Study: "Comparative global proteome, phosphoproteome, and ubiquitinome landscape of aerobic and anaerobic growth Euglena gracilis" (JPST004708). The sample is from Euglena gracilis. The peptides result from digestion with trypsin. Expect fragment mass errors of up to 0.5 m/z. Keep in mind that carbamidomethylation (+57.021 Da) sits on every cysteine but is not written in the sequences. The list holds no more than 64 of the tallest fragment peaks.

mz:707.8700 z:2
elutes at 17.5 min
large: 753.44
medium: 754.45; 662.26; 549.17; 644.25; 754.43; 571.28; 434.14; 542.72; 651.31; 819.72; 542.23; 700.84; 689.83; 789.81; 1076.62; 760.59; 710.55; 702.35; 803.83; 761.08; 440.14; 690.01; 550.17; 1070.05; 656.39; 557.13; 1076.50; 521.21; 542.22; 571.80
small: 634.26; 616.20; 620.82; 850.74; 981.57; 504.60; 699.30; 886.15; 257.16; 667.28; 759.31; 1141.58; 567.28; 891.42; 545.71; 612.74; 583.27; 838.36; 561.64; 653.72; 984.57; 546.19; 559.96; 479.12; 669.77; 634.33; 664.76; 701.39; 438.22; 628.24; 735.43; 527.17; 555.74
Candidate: SSVCDIPPK[+114.0429]GLK
Estimated confidence: 0.90
Close rivals: SSVCDIPPKGLK[+114.0429], probability 0.10
Too few site-determining ions to place the modification firmly.
Mass error: -2.2 ppm | Intensity explained: 41% | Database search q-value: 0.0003 | Measured neutral mass: 1413.725 Da
What each peak is (first sequence): y6 753.44, b6 662.26, b5 549.17, b6-H2O 644.25, y6 iso1 754.43, y9++ 571.28, b4 434.14, y5 656.39, a5 521.21, y8 981.57, b7 759.31, y9 1141.58, b8-H2O 838.36